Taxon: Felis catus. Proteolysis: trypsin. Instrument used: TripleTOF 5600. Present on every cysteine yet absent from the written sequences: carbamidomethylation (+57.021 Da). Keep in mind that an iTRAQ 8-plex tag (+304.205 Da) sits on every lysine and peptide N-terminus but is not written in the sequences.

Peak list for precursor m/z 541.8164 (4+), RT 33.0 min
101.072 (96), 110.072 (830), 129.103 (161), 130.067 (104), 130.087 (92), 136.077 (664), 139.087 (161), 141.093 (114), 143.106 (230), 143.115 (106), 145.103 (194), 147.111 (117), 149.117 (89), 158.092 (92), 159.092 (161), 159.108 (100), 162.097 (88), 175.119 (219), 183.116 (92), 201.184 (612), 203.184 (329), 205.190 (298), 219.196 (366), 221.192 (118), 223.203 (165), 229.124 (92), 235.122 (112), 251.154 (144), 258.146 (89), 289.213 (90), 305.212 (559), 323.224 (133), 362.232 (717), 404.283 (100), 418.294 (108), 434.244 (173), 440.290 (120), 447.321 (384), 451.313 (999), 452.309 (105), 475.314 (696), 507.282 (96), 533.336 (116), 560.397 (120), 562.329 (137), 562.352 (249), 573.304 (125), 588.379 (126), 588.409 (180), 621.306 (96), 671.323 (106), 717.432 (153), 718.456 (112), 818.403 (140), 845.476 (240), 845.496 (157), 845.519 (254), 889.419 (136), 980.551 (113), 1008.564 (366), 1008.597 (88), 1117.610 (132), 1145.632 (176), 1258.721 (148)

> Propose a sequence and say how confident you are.
GLLEQYHLVLDQK, probability 0.99

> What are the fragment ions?
imm. H 110.072, imm. Y 136.077, tag ion 305.212, b1 362.232, a2 447.321, y1 451.313, b2 475.314, a3 560.397, y2-NH3 562.352, b3 588.409, b4 717.432, y11^2+ 845.476, b5 845.496, b6 1008.564, b7 1145.632, b8 1258.721

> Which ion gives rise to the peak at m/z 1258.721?
The m/z 1258.721 peak is b8, meaning the first 8 residues (GLLEQYHL), charge 1+.